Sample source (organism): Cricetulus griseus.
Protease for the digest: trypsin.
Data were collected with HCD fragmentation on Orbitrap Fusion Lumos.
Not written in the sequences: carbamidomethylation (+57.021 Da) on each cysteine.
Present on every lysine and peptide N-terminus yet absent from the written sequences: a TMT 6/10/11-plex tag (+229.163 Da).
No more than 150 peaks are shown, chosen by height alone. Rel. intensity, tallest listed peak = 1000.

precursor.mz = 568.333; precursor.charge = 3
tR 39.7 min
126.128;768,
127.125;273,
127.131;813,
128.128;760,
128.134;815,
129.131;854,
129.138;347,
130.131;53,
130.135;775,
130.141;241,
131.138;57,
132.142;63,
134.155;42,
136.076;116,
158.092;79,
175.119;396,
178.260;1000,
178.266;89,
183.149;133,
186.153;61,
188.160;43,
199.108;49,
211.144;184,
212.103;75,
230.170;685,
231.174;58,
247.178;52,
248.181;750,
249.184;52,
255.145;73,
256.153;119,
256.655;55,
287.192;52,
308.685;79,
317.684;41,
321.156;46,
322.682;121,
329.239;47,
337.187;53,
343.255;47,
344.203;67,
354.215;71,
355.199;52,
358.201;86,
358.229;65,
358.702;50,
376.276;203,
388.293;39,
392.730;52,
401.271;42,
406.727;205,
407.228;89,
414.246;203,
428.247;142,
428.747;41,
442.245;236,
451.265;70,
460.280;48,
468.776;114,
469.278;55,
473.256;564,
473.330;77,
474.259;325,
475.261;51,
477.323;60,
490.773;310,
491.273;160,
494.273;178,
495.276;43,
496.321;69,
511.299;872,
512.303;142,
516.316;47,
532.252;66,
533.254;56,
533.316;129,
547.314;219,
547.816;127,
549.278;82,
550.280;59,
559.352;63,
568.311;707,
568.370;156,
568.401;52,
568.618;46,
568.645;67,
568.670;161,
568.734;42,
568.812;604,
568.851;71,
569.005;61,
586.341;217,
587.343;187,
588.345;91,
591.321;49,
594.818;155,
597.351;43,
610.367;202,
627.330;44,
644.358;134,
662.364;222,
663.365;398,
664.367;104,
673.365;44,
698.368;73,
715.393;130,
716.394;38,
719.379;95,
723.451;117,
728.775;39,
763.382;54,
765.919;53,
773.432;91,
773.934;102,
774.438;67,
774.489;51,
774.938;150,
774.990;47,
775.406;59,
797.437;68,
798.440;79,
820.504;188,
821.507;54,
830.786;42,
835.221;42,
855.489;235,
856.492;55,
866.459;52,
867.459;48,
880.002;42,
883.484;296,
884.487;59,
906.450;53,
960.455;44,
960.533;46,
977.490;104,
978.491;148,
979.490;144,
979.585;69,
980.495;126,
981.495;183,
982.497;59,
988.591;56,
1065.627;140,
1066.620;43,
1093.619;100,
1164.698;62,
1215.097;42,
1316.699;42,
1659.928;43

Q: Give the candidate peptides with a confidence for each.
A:
#1 REEAPAPLVPPAAR [confident, 99%]

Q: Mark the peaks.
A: 126.128 -> reporter ion, 127.125 -> reporter ion, 127.131 -> reporter ion, 128.128 -> reporter ion, 128.134 -> reporter ion, 129.131 -> reporter ion, 129.138 -> reporter ion, 130.131 -> reporter ion, 130.135 -> reporter ion, 130.141 -> reporter ion, 131.138 -> reporter ion, 158.092 -> y(1)-NH3, 175.119 -> y(1), 230.170 -> tag ion, 231.174 -> tag ion iso1, 256.153 -> y(5)²⁺, 256.655 -> y(5)²⁺ iso1, 322.682 -> b(3)²⁺, 337.187 -> int APAP, 358.201 -> b(4)²⁺, 358.702 -> b(4)²⁺ iso1, 406.727 -> b(5)²⁺, 407.228 -> b(5)²⁺ iso1, 414.246 -> y(4), 442.245 -> b(6)²⁺, 490.773 -> b(7)²⁺, 491.273 -> b(7)²⁺ iso1, 494.273 -> y(5)-NH3, 495.276 -> y(5)-NH3 iso1, 511.299 -> y(5), 512.303 -> y(5) iso1, 547.314 -> b(8)²⁺, 547.816 -> b(8)²⁺ iso1, 610.367 -> y(6), 627.330 -> b(3)-NH3, 644.358 -> b(3), 698.368 -> b(4)-NH3, 715.393 -> b(4), 716.394 -> b(4) iso1, 723.451 -> y(7), 820.504 -> y(8), 821.507 -> y(8) iso1, 855.489 -> a(6), 856.492 -> a(6) iso1, 866.459 -> b(6)-NH3, 867.459 -> b(6)-NH3 iso1, 883.484 -> b(6), 884.487 -> b(6) iso1, 988.591 -> y(10), 1065.627 -> a(8), 1093.619 -> b(8)

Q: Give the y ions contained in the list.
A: y1, y4, y5, y6, y7, y8 and y10.

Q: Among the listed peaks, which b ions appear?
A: b3, b4, b5, b6, b7 and b8.